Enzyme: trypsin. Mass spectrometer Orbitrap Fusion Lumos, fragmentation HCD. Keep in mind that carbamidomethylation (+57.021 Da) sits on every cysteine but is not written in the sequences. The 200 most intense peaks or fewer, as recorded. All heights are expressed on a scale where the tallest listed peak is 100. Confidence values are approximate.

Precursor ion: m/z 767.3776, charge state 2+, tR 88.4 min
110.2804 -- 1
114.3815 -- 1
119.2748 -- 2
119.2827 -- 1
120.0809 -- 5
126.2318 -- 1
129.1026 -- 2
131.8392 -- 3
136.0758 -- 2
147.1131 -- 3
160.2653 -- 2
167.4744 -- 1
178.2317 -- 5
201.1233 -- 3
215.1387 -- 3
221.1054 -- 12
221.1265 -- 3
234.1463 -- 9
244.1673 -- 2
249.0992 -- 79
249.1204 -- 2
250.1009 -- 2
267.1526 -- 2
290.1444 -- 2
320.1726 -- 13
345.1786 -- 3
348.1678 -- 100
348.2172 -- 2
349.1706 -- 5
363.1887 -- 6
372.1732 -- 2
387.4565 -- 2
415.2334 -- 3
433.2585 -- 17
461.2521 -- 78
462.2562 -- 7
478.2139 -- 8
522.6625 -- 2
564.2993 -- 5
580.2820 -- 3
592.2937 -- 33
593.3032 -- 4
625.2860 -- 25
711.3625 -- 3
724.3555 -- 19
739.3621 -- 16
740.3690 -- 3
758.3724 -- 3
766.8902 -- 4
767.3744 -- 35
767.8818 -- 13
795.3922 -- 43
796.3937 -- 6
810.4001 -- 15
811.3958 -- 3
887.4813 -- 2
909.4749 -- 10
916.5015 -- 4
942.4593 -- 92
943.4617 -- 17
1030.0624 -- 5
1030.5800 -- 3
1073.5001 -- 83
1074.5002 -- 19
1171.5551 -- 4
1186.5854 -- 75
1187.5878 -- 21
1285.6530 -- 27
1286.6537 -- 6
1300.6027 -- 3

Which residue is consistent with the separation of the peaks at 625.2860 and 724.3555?
Observed 99.0695, residue mass 99.0684, matched to valine (V).

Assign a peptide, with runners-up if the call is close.
1. [Gln->pyro-Glu]-QHVLMFAVFDESK (confidence 99%)

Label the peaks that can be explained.
120.0809: F immonium; 129.1026: y1-18; 147.1131: y1; 221.1054: a2; 234.1463: y2; 249.0992: b2; 250.1009: b2 isotope; 320.1726: a3; 345.1786: y3-18; 348.1678: b3; 349.1706: b3 isotope; 363.1887: y3; 433.2585: a4; 461.2521: b4; 462.2562: b4 isotope; 478.2139: y4; 564.2993: a5; 592.2937: b5; 625.2860: y5; 711.3625: a6; 724.3555: y6; 739.3621: b6; 740.3690: b6 isotope; 758.3724: precursor-18(2+); 767.3744: precursor(2+); 767.8818: precursor(2+) isotope; 795.3922: y7; 796.3937: y7 isotope; 810.4001: b7; 909.4749: b8; 942.4593: y8; 943.4617: y8 isotope; 1073.5001: y9; 1074.5002: y9 isotope; 1171.5551: b10; 1186.5854: y10; 1187.5878: y10 isotope; 1285.6530: y11; 1286.6537: y11 isotope; 1300.6027: b11

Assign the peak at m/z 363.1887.
Peak at m/z 363.1887, assigned y3: the last 3 residues (ESK), charge 1+.

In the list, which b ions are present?
b2, b3, b4, b5, b6, b7, b8, b10 and b11.

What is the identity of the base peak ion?
The peak at m/z 348.1678 comes from b3, that is, the first 3 residues (QHV), charge 1+.

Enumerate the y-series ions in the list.
y1, y2, y3, y4, y5, y6, y7, y8, y9, y10 and y11.